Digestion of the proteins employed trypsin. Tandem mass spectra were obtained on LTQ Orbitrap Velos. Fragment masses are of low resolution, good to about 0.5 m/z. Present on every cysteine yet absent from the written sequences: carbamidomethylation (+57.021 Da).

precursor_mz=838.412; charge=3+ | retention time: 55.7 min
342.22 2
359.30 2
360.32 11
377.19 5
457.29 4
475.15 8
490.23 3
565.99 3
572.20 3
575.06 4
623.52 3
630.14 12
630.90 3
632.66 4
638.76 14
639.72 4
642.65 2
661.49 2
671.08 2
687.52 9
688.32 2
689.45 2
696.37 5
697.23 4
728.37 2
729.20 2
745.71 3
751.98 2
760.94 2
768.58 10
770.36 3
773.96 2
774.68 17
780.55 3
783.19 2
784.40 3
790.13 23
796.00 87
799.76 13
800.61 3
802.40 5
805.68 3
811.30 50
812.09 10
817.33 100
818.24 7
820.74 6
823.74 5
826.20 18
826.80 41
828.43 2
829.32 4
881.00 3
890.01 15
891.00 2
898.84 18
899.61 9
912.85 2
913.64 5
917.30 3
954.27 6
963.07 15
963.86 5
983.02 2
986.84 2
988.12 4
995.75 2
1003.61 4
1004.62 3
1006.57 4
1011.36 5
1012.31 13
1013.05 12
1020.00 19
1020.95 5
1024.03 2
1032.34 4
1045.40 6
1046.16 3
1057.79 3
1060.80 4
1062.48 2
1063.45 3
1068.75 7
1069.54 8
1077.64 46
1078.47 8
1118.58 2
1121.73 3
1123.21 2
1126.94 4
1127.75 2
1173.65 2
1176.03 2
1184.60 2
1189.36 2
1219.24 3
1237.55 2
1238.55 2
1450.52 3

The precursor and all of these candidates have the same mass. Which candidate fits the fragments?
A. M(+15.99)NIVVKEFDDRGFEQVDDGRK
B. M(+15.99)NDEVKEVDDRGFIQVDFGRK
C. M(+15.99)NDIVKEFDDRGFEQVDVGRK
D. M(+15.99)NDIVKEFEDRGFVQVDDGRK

Result: D, M(+15.99)NDIVKEFEDRGFVQVDDGRK. Matched b and y ions by option: 12 for A, 10 for B, 11 for C and 23 for D.

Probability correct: 99%
Fragment assignments: y7 = 817.33 | b18²⁺ = 1077.64 | b17²⁺ = 1020.00 | y15²⁺ = 898.84 | y16²⁺ = 963.07 | y15-H2O²⁺ = 890.01 | y11²⁺ = 638.76 | y17²⁺ = 1012.31 | b13²⁺ = 799.76 | y11-H2O²⁺ or y11-NH3²⁺ = 630.14 | y3 = 360.32 | y12-H2O²⁺ = 687.52 | y4 = 475.15 | y7 isotope = 818.24 | y12²⁺ = 696.37 | b3 = 377.19 | b7-NH3 = 829.32 | y9 = 1063.45 | b4 = 490.23 | b12 = 1450.52 | b10 = 1237.55 | b10 isotope = 1238.55 | b15²⁺ = 912.85 | y13²⁺ = 760.94